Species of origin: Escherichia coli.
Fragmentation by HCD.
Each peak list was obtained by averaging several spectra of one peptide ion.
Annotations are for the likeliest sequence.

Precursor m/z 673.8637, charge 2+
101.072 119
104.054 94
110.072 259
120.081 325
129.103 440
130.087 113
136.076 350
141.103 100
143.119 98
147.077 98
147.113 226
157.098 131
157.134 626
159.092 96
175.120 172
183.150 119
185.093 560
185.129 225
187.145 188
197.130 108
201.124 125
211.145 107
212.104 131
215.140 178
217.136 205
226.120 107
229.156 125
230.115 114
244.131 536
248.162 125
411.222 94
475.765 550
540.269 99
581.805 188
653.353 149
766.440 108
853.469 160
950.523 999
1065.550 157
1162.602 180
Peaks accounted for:
m/z 147.113: y1
m/z 248.162: y2
m/z 411.222: y3
m/z 540.269: y4
m/z 653.353: y5
m/z 766.440: y6
m/z 853.469: y7
m/z 950.523: y8
m/z 475.765: y8^2+
m/z 1065.550: y9
m/z 1162.602: y10
m/z 581.805: y10^2+
m/z 185.129: b2
m/z 129.103: y1-18
m/z 130.087: y1-17
m/z 157.134: a2
m/z 157.098: int(PS-28)
m/z 183.150: int(LP-28)
m/z 185.093: int(PS)
m/z 201.124: int(SL)
m/z 211.145: int(LP)
m/z 136.076: imm Y
Top candidate: ALPDPSLLEYTK, 99%
Mods: none
Calculated monoisotopic mass: 1345.7129 Da
Explained intensity: 66%
Residues whose order the peaks leave open: A1-L2